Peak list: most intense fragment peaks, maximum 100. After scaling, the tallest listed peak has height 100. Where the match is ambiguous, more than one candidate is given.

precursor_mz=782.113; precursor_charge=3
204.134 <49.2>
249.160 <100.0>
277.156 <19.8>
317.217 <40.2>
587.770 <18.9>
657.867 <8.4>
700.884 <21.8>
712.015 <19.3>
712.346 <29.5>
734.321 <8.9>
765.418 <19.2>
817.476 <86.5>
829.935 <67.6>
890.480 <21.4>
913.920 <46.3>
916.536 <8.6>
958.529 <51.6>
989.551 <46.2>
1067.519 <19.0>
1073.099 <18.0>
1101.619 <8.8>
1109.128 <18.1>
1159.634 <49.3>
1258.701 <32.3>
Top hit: KAVEGLFNVKVENVSTVNVLGK (fairly high, 90%)
PTMs: none
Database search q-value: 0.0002
Protein match: Large ribosomal subunit protein uL23 (rplW, Q88QN3)
Order not fixed by the main ion series: K1-A2, V3-V9, S15-V19, G21-K22
Fragment annotation:
ion	m/z
y8	817.476
b9	958.529
y11	1159.634
y2	204.134
y3	317.217
y12	1258.701
y20++	1073.099
y9	916.536
b12++	657.867

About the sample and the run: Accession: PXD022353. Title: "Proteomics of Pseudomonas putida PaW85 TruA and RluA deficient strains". This one is from Pseudomonas putida KT2440. Experimental condition: strain: PaW85 (KT2440 isogenic); material: whole cells; genotype: wild type; medium: M9 glucose + casamino acids; time: mid-log phase. The digestion used trypsin. Data acquired on LTQ Orbitrap XL.